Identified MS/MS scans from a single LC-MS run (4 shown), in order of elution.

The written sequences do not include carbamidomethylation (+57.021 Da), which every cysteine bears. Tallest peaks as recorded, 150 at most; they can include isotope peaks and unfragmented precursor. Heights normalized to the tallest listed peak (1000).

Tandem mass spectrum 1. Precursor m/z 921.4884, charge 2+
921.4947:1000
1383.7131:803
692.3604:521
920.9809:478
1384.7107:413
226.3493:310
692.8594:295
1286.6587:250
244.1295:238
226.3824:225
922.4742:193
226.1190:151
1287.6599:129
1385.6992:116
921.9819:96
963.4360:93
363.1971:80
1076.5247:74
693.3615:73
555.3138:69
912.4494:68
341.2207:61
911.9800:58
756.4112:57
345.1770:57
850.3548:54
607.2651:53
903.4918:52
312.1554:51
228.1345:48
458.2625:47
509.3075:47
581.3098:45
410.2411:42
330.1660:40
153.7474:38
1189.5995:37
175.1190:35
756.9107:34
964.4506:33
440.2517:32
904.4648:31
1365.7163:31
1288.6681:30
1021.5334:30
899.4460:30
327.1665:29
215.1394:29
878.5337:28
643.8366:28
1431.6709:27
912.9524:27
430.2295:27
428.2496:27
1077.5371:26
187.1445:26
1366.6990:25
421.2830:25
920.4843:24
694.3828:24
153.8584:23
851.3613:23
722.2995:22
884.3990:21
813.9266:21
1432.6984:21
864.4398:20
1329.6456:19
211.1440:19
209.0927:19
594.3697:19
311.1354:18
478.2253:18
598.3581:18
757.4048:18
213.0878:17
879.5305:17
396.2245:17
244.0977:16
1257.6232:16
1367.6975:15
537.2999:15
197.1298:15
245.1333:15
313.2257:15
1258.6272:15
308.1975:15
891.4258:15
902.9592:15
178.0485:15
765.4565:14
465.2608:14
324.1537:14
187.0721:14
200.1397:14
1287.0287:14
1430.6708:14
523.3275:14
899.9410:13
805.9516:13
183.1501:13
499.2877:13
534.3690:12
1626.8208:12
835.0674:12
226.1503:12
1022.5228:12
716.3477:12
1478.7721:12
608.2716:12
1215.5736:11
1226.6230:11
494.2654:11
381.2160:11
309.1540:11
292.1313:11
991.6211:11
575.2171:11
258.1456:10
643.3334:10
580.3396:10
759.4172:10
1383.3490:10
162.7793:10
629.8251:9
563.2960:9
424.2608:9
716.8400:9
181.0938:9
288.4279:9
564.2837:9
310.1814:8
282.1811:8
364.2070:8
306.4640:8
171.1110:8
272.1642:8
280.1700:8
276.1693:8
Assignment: LTDKPPLLIQDEDSTR isolated at M+1
How sure: 99%
Taxon: Homo sapiens
Peak labels: y1 at 175.1190, int(PL-CO) at 183.1501, a2 at 187.1445, b2-H2O at 197.1298, int(PL) at 211.1440, b2 at 215.1394, int(DK) at 244.1295, int(DK) iso1 at 245.1333, y2 at 276.1693, int(PPL) at 308.1975, b3-H2O at 312.1554, int(TDK-H2O) at 327.1665, b3 at 330.1660, int(TDK) at 345.1770, y3 at 363.1971, int(PPLL) at 421.2830, b4-H2O at 440.2517, b4 at 458.2625, y4 at 478.2253, int(PPLLI) at 534.3690, b5-H2O at 537.2999, b5 at 555.3138, y5 at 607.2651, y5 iso1 at 608.2716, y11 2+ at 643.8366, y12 2+ at 692.3604, y12 2+ iso1 at 692.8594, y12 2+ iso2 at 693.3615, y6 at 722.2995, y13 2+ at 756.4112, y13 2+ iso1 at 756.9107, b7 at 765.4565, y14 2+ at 813.9266, y7 at 850.3548, y7 iso1 at 851.3613, y15 2+ at 864.4398, b8 at 878.5337, b8 iso1 at 879.5305, precursor-H2O 2+ at 911.9800, precursor 2+ at 920.9809, y8 at 963.4360, b9 at 991.6211, y9 at 1076.5247, y9 iso1 at 1077.5371, y10 at 1189.5995, y11 at 1286.6587, y11 iso1 at 1287.6599, y11 iso2 at 1288.6681, y12-H2O at 1365.7163, y12-NH3 at 1366.6990, y12-NH3 iso1 at 1367.6975, y12 at 1383.7131, y12 iso1 at 1384.7107, b13 at 1478.7721, y14 at 1626.8208

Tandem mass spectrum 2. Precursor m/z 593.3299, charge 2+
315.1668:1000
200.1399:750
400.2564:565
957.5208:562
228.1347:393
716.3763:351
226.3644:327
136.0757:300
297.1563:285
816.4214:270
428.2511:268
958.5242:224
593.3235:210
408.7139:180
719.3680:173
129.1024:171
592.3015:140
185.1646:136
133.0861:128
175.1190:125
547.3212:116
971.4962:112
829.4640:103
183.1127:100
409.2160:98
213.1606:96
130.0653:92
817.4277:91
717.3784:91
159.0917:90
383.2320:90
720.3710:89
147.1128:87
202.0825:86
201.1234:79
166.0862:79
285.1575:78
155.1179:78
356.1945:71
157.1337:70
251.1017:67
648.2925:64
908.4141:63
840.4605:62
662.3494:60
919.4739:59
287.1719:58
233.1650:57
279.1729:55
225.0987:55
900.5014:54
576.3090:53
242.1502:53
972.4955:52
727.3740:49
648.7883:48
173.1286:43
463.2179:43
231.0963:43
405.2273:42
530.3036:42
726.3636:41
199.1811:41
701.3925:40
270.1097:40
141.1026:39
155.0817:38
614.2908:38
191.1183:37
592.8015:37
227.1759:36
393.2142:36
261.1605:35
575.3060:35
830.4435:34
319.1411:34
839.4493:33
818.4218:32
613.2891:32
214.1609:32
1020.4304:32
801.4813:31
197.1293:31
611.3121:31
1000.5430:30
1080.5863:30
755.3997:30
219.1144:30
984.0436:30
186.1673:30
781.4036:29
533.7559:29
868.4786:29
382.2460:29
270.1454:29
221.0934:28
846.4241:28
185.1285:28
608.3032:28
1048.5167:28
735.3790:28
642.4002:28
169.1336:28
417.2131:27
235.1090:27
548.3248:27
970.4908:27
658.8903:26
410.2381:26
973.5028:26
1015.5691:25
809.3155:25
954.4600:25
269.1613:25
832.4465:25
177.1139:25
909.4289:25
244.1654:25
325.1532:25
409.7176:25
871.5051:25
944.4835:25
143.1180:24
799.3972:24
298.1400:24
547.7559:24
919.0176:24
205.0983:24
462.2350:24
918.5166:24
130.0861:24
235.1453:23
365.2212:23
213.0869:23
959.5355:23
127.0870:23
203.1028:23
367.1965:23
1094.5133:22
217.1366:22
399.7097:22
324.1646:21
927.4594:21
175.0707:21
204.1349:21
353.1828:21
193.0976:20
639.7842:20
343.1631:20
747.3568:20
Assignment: NIGALPVDMVR isolated at M+1
How sure: 99%
Taxon: Homo sapiens
Peak labels: y1 at 175.1190, a2 at 200.1399, b2 at 228.1347, int(IGA) at 242.1502, b3 at 285.1575, b4 at 356.1945, y3 at 405.2273, y6 at 716.3763, y6 iso1 at 717.3784, y7 at 829.4640, y8 at 900.5014, y9 at 957.5208, y9 iso1 at 958.5242, y9 iso2 at 959.5355

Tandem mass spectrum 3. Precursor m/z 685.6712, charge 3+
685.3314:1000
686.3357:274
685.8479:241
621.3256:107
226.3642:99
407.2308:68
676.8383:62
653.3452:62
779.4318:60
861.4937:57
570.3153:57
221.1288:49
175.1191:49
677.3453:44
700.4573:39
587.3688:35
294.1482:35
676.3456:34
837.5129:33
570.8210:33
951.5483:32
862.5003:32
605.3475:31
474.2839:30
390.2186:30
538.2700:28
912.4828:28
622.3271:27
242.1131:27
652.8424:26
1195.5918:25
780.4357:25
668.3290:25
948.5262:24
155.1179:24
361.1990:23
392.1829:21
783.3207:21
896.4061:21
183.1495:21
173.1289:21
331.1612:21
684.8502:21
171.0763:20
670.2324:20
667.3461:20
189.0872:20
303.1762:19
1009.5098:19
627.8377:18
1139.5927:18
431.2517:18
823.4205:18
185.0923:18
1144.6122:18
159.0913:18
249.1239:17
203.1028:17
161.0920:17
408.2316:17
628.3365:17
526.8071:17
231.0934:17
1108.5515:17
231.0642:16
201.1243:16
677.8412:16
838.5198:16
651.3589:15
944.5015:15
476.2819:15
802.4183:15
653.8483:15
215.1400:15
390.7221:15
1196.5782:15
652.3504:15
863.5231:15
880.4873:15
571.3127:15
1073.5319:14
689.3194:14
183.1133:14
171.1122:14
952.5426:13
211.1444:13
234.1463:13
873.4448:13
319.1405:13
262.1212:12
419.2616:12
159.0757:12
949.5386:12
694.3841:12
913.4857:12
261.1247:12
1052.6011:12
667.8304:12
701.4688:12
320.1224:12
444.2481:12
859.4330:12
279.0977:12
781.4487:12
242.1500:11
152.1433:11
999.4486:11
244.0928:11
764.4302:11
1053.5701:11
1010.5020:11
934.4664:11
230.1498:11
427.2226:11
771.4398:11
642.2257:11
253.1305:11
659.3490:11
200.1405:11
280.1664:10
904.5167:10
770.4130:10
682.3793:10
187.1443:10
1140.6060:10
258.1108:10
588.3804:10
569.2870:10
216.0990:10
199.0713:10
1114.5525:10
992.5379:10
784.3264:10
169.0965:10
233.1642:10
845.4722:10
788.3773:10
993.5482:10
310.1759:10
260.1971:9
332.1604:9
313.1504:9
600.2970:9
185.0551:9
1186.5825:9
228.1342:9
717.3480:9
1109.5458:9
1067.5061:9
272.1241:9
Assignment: STAALSGEAASCSPIIMPYK isolated at M+1
How sure: 99%
Taxon: Homo sapiens
Peak labels: a2 at 161.0920, b2-H2O at 171.0763, b2 at 189.0872, b3-H2O at 242.1131, y4-NH3 2+ at 261.1247, y2 at 310.1759, b4-H2O at 313.1504, b4 at 331.1612, y3 at 407.2308, y3 iso1 at 408.2316, y7 2+ at 431.2517, b5 at 444.2481, y4 at 538.2700, y5 at 651.3589, b8 at 717.3480, y6 at 764.4302, b9 at 788.3773, b10 at 859.4330, y7 at 861.4937, y7 iso1 at 862.5003, y8 at 948.5262, y9 at 1108.5515, y9 iso1 at 1109.5458, y10 at 1195.5918

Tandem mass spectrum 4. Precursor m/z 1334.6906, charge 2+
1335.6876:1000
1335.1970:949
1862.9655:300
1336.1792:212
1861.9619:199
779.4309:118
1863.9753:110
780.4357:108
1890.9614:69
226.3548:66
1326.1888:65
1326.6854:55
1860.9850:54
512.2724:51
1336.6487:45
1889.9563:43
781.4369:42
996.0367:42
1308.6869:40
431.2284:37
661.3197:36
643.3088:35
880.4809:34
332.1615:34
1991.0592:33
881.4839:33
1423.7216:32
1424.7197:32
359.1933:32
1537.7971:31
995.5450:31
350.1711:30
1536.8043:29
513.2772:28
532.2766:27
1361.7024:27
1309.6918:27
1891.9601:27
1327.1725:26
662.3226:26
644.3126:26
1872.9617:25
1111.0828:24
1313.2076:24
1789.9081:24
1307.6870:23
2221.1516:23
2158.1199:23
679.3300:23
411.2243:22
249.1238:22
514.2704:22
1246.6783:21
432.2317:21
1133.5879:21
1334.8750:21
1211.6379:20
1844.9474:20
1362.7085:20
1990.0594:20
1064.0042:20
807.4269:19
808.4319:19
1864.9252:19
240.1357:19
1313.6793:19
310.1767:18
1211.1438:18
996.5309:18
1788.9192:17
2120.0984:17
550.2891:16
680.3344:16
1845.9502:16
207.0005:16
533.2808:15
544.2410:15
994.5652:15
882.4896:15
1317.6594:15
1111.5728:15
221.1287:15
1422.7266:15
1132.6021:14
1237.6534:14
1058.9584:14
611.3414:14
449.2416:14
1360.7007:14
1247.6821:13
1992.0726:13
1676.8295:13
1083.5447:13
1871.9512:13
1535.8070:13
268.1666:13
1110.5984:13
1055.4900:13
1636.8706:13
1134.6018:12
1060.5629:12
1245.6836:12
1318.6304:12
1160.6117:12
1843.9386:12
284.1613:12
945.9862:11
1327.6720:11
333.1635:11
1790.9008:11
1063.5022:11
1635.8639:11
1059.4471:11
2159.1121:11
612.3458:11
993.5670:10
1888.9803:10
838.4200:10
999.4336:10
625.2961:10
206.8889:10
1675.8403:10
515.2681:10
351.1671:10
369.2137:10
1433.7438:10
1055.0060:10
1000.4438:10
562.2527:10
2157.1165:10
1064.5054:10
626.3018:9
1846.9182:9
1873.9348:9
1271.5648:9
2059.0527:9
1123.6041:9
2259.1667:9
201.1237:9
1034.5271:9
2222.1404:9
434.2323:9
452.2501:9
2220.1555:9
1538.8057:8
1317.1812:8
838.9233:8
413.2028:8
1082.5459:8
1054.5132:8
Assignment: TFTVTEKPEVIDAS(fo)ELTPAVTTYK
How sure: 85%
Taxon: Streptococcus sp.
Peak labels: int(TV) at 201.1237, a2 at 221.1287, b2 at 249.1238, int(PAV) at 268.1666, y2 at 310.1767, b3-H2O at 332.1615, b3-H2O iso1 at 333.1635, b3 at 350.1711, int(TEK) at 359.1933, int(TPAV) at 369.2137, y3 at 411.2243, b4-H2O at 431.2284, b4-H2O iso1 at 432.2317, b4 at 449.2416, y4 at 512.2724, y4 iso1 at 513.2772, b5-H2O at 532.2766, b5-H2O iso1 at 533.2808, b5 at 550.2891, y5 at 611.3414, y5 iso1 at 612.3458, b6-H2O at 661.3197, b6-H2O iso1 at 662.3226, b6 at 679.3300, b6 iso1 at 680.3344, y7 at 779.4309, y7 iso1 at 780.4357, y7 iso2 at 781.4369, b7 at 807.4269, b7 iso1 at 808.4319, b15 2+ at 838.4200, b15 2+ iso1 at 838.9233, y8 at 880.4809, y8 iso1 at 881.4839, y8 iso2 at 882.4896, y9 at 993.5670, y18 2+ at 995.5450, b10 at 1132.6021, y11 at 1237.6534, b11 at 1245.6836, y12 at 1308.6869, y12 iso1 at 1309.6918, precursor-NH3 2+ at 1326.1888, precursor-NH3 2+ iso1 at 1326.6854, b12 at 1360.7007, y13 at 1423.7216, y13 iso1 at 1424.7197, y14 at 1536.8043, y14 iso1 at 1537.7971, y14 iso2 at 1538.8057, y15 at 1635.8639, y15 iso1 at 1636.8706, b15 at 1675.8403, b15 iso1 at 1676.8295, b16 at 1788.9192, b16 iso1 at 1789.9081, b16 iso2 at 1790.9008, y17-H2O at 1843.9386, y17-NH3 at 1844.9474, y17-NH3 iso1 at 1845.9502, y17 at 1861.9619, y17 iso1 at 1862.9655, y17 iso2 at 1863.9753, b17-H2O at 1871.9512, b17-H2O iso1 at 1872.9617, b17 at 1889.9563, b17 iso1 at 1890.9614, b17 iso2 at 1891.9601, y18 at 1990.0594, y18 iso1 at 1991.0592, y18 iso2 at 1992.0726, b20 at 2157.1165, b20 iso1 at 2158.1199, b20 iso2 at 2159.1121, y20 at 2220.1555

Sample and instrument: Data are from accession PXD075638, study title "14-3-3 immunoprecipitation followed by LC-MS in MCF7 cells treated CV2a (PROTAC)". Material from Homo sapiens was analysed. The study tests whether a molecular glue-based PROTAC (CV2a), linking a 14-3-3/ERα stabilizer to a VHL ligand, stabilizes the 14-3-3/ERα complex in cells. MCF7 cells were treated with vehicle (DMSO) or 10 µM CV2a for 6 or 24 h, and endogenous 14-3-3 was immunoprecipitated and its interactors were profiled by label-free LC-MS/MS. The sample: strain: MCF7; material: cells; extract: pan-14-3-3 immunoprecipitation. Digestion enzyme: trypsin. Instrument = Orbitrap Exploris 480; fragmentation = HCD.